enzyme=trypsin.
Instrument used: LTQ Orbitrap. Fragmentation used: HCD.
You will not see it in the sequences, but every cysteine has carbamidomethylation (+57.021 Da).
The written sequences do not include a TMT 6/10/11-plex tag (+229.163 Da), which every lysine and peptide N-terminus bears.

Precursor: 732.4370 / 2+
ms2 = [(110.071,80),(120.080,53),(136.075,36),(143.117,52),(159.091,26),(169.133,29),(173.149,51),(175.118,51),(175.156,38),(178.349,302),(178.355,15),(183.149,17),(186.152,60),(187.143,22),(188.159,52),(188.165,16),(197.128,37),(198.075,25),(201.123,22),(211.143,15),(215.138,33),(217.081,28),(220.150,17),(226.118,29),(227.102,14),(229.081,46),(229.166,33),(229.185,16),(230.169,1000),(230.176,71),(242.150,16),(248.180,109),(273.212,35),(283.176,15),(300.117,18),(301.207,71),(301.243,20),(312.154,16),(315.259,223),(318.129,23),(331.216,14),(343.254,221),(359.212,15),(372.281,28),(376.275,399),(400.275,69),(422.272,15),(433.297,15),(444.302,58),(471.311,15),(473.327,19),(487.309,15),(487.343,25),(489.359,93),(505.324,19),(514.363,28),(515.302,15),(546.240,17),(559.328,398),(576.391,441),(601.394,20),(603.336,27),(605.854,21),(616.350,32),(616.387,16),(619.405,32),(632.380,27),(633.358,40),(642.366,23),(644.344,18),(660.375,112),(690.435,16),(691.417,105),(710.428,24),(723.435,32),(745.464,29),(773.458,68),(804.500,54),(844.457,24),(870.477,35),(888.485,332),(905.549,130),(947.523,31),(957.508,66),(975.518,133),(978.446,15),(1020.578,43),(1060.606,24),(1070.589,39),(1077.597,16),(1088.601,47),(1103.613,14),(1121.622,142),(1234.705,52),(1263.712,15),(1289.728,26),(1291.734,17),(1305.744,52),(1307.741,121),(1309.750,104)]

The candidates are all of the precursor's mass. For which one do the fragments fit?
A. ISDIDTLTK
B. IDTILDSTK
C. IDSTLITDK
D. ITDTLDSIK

Option D. b and y ion matches: 4 for A, 6 for B, 4 for C and 16 for D.

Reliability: 99%
Assignments: 187.143 = internal-TL-CO; 197.128 = internal-TL-H2O; 201.123 = internal-SI; 215.138 = internal-TL; 217.081 = internal-TD; 230.169 = intact tag; 300.117 = internal-TDT-H2O; 315.259 = a1; 318.129 = internal-TDT; 343.254 = b1; 376.275 = y1; 444.302 = b2; 489.359 = y2; 559.328 = b3; 576.391 = y3; 632.380 = a4; 642.366 = b4-H2O; 660.375 = b4; 691.417 = y4; 723.435 = parent-H2O^2; 745.464 = a5; 773.458 = b5; 804.500 = y5; 870.477 = b6-H2O; 888.485 = b6; 905.549 = y6; 947.523 = a7; 957.508 = b7-H2O; 975.518 = b7; 1020.578 = y7; 1060.606 = a8; 1070.589 = b8-H2O; 1088.601 = b8; 1103.613 = y8-H2O; 1121.622 = y8